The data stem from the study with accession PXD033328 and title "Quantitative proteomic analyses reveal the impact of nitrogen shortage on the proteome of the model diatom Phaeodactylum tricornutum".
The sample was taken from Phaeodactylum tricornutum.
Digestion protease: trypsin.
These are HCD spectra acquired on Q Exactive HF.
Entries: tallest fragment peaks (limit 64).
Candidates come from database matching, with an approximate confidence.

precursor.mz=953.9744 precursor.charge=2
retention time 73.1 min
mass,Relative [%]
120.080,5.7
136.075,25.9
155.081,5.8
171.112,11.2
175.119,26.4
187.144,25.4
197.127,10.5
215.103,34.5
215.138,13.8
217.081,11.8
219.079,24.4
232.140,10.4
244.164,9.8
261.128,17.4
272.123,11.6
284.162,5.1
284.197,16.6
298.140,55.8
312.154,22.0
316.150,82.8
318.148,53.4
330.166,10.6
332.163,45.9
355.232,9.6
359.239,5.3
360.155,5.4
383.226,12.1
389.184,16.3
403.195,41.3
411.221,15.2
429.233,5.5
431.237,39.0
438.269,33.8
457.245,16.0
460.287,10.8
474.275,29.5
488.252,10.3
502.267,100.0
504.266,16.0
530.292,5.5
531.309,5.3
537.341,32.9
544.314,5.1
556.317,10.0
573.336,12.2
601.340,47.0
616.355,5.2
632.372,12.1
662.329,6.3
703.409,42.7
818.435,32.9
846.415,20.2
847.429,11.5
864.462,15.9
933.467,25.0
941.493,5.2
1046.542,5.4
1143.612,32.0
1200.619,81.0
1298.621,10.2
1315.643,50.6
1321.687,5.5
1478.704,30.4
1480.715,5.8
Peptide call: VDTLYDGPLDDATATAIR
Estimated confidence: 99%
Modified residues: none | Chemical formula: C82H131N21O31 | Theoretical neutral mass: 1905.9320 Da | Error: +1.2 ppm | Backbone bonds with an ion: 13 of 17 | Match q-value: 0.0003 | Source protein: Tr-type G domain-containing protein (PTTT1_LOCUS10886, A0A8J9X1A3) | Position in protein: 258-275 | Organism: Phaeodactylum tricornutum | Residues whose order the peaks leave open: V1-D2, G7-P8, T13-A14, A16-I17
Peaks accounted for: 316.150 -> b3 | 1200.619 -> y12 | 298.140 -> b3-18 | 1315.643 -> y13 | 703.409 -> y7 | 215.103 -> b2 | 818.435 -> y8 | 1478.704 -> y14 | 175.119 -> y1 | 136.075 -> imm Y | 187.144 -> int TL-28 | 933.467 -> y9 | 312.154 -> int DTL-18 | 411.221 -> b4-18 | 215.138 -> int TL | 632.372 -> y6 | 217.081 -> int DT | 460.287 -> y4 | 330.166 -> int DTL | 197.127 -> int TL-18 | 1298.621 -> y13-17 | 155.081 -> int GP | 429.233 -> b4 | 1046.542 -> y10 | 359.239 -> y3